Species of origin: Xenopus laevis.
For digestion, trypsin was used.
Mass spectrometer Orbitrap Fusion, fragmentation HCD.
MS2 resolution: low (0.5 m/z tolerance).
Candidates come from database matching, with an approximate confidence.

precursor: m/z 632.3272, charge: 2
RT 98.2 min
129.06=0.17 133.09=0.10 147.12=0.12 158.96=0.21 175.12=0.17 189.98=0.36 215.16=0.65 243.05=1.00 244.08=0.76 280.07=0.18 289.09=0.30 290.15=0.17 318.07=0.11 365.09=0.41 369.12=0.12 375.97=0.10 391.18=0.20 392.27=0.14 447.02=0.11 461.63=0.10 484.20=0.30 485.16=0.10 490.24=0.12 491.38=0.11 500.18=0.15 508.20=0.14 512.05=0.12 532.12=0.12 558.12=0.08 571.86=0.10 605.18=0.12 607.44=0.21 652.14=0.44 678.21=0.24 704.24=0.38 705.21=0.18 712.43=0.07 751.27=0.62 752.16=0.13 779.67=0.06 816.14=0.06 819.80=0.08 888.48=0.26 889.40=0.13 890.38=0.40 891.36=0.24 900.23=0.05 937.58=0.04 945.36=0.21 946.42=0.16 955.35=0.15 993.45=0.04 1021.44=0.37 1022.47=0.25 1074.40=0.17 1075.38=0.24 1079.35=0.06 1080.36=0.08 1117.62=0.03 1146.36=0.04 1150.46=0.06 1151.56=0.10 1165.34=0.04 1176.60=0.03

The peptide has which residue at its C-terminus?
Residue: lysine (K).

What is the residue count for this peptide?
Length: 10 residues.

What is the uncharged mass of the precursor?
1262.640 Da, which is the difference m/z − 1.00728 multiplied by 2.

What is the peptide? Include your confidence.
LEMWVDVFPK
Conf.: almost certain
Other contenders: none close

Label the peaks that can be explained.
b2 = 243.05, a2 = 215.16, y7 = 890.38, y6 = 704.24, y8 = 1021.44, y8 M+1 = 1022.47, y7 M+1 = 891.36, immonium W = 158.96, y3 = 391.18, y6 M+1 = 705.21, y1-H2O = 129.06, y1 = 147.12, y4 = 490.24, y5 = 605.18, a4 = 532.12, y9 = 1150.46, b9 = 1117.62

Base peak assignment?
m/z 243.05 is identified as b2, representing the first 2 residues (LE), charge 1+.

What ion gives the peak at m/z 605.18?
m/z: 605.18 | Ion: y5 | Description: the last 5 residues (DVFPK), charge 1+

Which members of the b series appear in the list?
b2 and b9.